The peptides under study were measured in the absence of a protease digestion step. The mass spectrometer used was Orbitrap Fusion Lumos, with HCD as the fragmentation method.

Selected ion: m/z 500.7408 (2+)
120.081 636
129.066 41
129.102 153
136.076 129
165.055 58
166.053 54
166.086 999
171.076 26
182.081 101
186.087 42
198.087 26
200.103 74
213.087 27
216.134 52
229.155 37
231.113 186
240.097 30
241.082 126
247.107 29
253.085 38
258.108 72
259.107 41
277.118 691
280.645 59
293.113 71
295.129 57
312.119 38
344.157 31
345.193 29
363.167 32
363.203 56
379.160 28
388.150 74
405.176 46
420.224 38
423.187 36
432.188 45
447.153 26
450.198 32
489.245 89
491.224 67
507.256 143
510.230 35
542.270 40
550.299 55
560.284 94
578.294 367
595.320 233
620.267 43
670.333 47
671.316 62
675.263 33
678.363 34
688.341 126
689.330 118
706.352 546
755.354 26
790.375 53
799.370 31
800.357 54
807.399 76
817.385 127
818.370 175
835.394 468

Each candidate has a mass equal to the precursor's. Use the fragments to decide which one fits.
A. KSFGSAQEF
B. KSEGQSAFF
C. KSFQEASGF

Answer: A

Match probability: 0.99
Peaks accounted for: 166.086 [y1]; 277.118 [y2-H2O]; 120.081 [immonium F]; 706.352 [b7]; 835.394 [b8]; 578.294 [b6]; 818.370 [b8-NH3]; 507.256 [b5]; 817.385 [b8-H2O]; 688.341 [b7-H2O]; 689.330 [b7-NH3]; 560.284 [b6-H2O]; 489.245 [b5-H2O]; 807.399 [a8]; 200.103 [int. AQ]; 258.108 [int. QE]; 280.645 [b6-H2O++]; 295.129 [y2]; 363.203 [b3]; 550.299 [a6]; 216.134 [b2]; 405.176 [y3-H2O]; 620.267 [y6-H2O]; 420.224 [b4]; 423.187 [y3]; 363.167 [int. FGSA]; 344.157 [int. GSAQ]; 240.097 [int. QE-H2O]; 345.193 [b3-H2O]; 379.160 [int. SFGS]